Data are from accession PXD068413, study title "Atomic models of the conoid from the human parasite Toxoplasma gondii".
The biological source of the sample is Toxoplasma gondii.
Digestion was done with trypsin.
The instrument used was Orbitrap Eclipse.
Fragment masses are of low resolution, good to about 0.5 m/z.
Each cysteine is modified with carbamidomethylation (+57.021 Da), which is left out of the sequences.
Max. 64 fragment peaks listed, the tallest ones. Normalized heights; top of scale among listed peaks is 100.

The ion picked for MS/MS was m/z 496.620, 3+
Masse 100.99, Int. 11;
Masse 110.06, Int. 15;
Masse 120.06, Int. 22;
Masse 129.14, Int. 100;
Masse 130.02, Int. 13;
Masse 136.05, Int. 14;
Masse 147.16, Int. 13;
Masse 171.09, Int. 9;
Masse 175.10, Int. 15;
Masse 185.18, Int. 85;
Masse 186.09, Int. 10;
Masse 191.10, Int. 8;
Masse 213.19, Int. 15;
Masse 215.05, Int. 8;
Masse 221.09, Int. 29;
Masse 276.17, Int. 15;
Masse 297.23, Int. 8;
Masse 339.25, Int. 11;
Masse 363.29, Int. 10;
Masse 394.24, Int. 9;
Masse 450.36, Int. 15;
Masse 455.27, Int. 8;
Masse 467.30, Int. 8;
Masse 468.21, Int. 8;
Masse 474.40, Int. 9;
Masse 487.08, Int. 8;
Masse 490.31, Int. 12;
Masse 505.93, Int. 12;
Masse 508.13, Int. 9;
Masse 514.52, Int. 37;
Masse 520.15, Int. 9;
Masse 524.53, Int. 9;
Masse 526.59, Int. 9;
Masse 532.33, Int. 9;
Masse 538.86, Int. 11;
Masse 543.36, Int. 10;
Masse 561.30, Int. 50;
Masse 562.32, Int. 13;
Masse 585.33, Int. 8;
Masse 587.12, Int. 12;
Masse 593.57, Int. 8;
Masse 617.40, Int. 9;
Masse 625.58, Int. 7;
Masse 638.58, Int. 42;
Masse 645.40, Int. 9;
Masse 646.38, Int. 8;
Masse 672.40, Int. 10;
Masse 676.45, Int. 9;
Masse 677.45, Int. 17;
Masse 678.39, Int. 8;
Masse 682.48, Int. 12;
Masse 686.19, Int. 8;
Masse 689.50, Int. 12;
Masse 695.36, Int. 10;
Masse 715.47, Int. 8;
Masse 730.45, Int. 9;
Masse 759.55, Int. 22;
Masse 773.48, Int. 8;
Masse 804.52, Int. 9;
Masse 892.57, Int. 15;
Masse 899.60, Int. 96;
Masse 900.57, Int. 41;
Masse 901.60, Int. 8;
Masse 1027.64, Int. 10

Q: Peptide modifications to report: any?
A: None to report.

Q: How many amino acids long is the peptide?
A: The peptide has 13 residues.

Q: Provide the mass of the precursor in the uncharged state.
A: 1486.838 Da [(m/z − 1.00728) × 3].

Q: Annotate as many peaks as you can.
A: y1 = 147.16, y2 = 276.17, y3 = 363.29, y5 = 561.30, y6 = 689.50, y8 = 899.60, y8 2+ = 450.36, y9 = 1027.64, y9 2+ = 514.52, y11 2+ = 638.58, b2 = 213.19, y1-H2O = 129.14, y5-H2O = 543.36, y6-NH3 = 672.40, b8-H2O 2+ = 455.27, a2 = 185.18, immonium F = 120.06, y5 iso1 = 562.32, y8 iso1 = 900.57

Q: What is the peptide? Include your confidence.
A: VITFKPLQPTSEK
Conf.: confident, 99%
Alternative assignments: none

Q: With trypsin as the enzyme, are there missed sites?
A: None.

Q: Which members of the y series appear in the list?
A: y1, y2, y3, y5, y6, y8, y9 and y11.

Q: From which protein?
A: PH domain-containing protein (TGME49_202120, S8GEJ5), residues 1213 to 1225.